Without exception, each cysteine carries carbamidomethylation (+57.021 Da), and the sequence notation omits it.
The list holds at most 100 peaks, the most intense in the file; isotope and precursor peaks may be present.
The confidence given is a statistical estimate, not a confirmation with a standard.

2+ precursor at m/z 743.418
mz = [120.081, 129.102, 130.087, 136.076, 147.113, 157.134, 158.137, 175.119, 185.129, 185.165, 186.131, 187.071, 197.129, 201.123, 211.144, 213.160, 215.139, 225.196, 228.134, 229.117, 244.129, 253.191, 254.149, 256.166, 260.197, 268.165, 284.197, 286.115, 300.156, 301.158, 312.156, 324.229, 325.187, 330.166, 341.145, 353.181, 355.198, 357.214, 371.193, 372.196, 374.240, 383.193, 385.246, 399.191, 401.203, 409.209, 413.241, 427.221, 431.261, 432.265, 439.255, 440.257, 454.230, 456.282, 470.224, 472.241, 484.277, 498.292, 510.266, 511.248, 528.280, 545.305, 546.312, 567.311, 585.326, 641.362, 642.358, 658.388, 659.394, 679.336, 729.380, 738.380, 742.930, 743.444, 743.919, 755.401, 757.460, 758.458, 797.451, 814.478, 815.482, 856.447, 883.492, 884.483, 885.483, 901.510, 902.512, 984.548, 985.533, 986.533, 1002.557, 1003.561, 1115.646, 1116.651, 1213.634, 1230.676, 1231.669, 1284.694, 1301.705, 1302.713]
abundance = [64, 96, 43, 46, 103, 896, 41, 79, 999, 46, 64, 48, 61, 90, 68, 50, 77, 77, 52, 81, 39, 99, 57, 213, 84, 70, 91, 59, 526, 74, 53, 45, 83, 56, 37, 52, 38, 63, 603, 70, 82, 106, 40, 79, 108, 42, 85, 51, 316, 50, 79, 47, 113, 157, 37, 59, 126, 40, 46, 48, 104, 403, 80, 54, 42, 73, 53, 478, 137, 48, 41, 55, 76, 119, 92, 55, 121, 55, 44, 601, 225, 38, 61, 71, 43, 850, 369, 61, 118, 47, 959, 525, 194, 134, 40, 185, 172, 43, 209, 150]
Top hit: ALADLTSGVLNGNLK (99%)
Modifications: none
Elemental formula: C64H112N18O22
Theoretical neutral mass: 1484.8199 Da
Cleavages seen: 13 of 14
Neutral mass: 1484.821 Da
Labelled peaks: 129.102 y1-H2O+; 130.087 y1-NH3+; 147.113 y1+; 157.134 a2+; 158.137 a2+ 13C; 185.129 b2+; 185.165 internal VL-CO; 186.131 b2+ 13C; 187.071 internal AD; 197.129 internal LT-H2O; 201.123 internal DL-CO; 213.160 internal VL; 215.139 internal LT; 228.134 internal LN; 229.117 internal DL; 244.129 internal SGV; 256.166 b3+; 260.197 y2+; 286.115 internal NGN; 300.156 internal LAD; 301.158 internal LAD 13C; 312.156 internal DLT-H2O; 330.166 internal DLT; 353.181 b4-H2O+; 357.214 y3-NH3+; 371.193 b4+; 372.196 b4+ 13C; 374.240 y3+; 401.203 internal ADLT; 413.241 internal LADL; 431.261 y4+; 432.265 y4+ 13C; 456.282 a5+; 484.277 b5+; 528.280 y5-NH3+; 545.305 y5+; 546.312 y5+ 13C; 567.311 b6-H2O+; 585.326 b6+; 641.362 y6-NH3+; 642.358 y13-H2O++; 658.388 y6+; 659.394 y6+ 13C; 729.380 b8+; 757.460 y7+; 758.458 y7+ 13C; 797.451 y8-NH3+; 814.478 y8+; 815.482 y8+ 13C; 883.492 y9-H2O+; 884.483 y9-NH3+; 885.483 y9-NH3+ 13C; 901.510 y9+; 902.512 y9+ 13C; 984.548 y10-H2O+; 985.533 y10-NH3+; 986.533 y10-NH3+ 13C; 1002.557 y10+; 1003.561 y10+ 13C; 1115.646 y11+; 1116.651 y11+ 13C; 1213.634 y12-NH3+; 1230.676 y12+; 1231.669 y12+ 13C; 1301.705 y13+; 1302.713 y13+ 13C

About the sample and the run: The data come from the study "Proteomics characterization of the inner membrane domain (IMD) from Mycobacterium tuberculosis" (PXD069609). Sample species: Mycobacterium tuberculosis TBR27. The sample: material: inner membrane domain fraction; medium: Middlebrook 7H9 with OADC. The peptides result from digestion with trypsin. The instrument in this experiment was Q Exactive.